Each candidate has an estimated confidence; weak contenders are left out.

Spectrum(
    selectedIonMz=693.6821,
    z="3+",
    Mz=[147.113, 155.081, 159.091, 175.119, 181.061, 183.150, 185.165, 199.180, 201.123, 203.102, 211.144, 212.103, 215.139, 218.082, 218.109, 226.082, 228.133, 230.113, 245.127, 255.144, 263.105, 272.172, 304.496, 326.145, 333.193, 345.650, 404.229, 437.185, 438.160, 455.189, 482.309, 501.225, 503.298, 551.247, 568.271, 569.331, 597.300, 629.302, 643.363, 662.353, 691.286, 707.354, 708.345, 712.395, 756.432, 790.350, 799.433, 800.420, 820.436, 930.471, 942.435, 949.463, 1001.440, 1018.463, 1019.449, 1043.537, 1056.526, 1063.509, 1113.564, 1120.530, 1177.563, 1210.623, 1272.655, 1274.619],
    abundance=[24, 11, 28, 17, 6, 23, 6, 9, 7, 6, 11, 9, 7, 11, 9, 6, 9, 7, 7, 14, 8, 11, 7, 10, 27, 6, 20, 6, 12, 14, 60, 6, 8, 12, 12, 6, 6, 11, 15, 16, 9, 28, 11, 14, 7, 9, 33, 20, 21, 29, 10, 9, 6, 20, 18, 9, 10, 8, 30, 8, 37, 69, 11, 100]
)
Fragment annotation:
* 175.12 = y1 +R
* 272.17 = y2 +P
* 482.31 = y4 +PL
* 712.40 = y6 +TE
* 799.43 = y7 +S
* 930.47 = y8 +M
* 1043.54 = y9 +L
* 1272.66 = y11 +TQ
* 255.14 = y2-NH3
* 226.08 = b2-NH3
* 691.29 = b6-NH3
* 345.65 = b6-H2O 2+
* 790.35 = b7-NH3
* 1018.46 = b9-H2O
* 1019.45 = b9-NH3
Call: QNAEQHVTQLMSTEPLPR (90%)
PTMs: none
Calculated monoisotopic mass: 2078.0215 Da
Precursor error: +1.4 ppm
Backbone bonds with an ion: 8 of 17
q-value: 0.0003
Protein's organism: Homo sapiens
Precursor neutral mass: 2078.024 Da
Order taken from the database: Q1-V7, T8-Q9, T13-E14, P15-L16

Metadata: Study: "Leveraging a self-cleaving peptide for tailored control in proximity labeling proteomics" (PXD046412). Organism: Homo sapiens. The study tests a T2A self-cleaving peptide and a non-cleavable mutant as matched controls for TurboID proximity labeling, so that the protein of interest is present in both experimental and control setups. It is applied to find interactors of the glucocorticoid receptor and the SARS-CoV-2 nucleocapsid and NSP7 proteins in doxycycline-inducible human cells. Experimental condition: material: cells; extract: streptavidin pull-down of biotinylated proteins. The protease used was trypsin. Recorded on Q Exactive HF. Charge deconvolution was applied to those fragments whose charge was readable.